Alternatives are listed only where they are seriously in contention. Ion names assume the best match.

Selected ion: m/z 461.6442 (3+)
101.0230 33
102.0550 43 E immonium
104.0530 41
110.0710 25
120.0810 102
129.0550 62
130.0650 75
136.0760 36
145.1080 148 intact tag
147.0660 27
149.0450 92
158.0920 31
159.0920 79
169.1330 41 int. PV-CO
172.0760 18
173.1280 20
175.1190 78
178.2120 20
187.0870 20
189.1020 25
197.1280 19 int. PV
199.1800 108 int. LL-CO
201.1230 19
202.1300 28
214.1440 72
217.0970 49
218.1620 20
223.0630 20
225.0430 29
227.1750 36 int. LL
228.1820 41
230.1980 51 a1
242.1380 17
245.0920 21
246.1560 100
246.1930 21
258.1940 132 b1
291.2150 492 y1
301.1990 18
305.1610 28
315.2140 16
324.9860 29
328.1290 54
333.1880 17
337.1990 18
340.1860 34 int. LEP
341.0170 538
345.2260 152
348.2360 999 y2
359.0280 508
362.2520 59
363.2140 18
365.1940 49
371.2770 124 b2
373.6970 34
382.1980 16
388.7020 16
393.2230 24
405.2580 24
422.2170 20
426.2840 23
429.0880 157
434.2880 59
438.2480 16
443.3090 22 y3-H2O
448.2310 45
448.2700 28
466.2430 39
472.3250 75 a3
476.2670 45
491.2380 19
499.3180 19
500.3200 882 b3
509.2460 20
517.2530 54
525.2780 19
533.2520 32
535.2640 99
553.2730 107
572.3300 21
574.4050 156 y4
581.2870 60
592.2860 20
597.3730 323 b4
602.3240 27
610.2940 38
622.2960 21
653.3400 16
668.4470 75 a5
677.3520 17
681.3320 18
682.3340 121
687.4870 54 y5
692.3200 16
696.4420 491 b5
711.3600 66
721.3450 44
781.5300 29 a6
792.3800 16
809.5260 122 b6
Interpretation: (itraq4)-LLEPVLLLGK(itraq4)
Chance of being right: 0.99
Modifications: an iTRAQ 4-plex tag on the N-terminus and an iTRAQ 4-plex tag on K10
Calculated mass: 1381.9152 Da
Explained intensity: 52%
Cleavages seen: 8 of 9
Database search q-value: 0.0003
Source protein: Small ribosomal subunit protein uS9 (Rps16, P14131)
Protein's organism: Mus musculus
Order taken from the database: none

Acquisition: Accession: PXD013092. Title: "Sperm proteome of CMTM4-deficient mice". The sample was taken from Mus musculus. Pooled sperm proteins reduced with DTT, alkylated with iodoacetamide, trypsin digested overnight, iTRAQ labelled; analysed on a Q Exactive. Conditions of this sample: material: sperm; itraq mix: Cmtm4 knockout and wild type. Protein digestion was performed with trypsin. Acquisition was done on Q Exactive.